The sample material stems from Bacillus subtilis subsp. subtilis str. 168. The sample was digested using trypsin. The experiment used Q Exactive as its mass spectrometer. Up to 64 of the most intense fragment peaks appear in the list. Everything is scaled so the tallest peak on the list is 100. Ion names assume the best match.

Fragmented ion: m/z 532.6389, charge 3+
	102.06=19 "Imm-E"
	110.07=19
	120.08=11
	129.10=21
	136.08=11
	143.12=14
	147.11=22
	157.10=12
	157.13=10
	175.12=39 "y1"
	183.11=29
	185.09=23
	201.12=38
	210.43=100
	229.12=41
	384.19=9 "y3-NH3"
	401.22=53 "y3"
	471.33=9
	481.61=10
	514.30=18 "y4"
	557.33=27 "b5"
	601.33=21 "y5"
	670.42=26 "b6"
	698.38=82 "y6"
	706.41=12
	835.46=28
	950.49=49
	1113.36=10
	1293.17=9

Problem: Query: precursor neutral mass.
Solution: 1594.895 Da, from (m/z − 1.00728) × 3.

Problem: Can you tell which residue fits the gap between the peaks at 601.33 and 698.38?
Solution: The peaks are 97.05 apart, matching proline (P) with residue mass 97.05.

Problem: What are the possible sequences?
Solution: KSIEVIEVPSIPER
Confidence: 99%

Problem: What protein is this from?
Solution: Mannose-6-phosphate isomerase ManA (manA, O31646), residues 212 to 225.

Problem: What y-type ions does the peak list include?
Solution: y1, y3, y4, y5 and y6.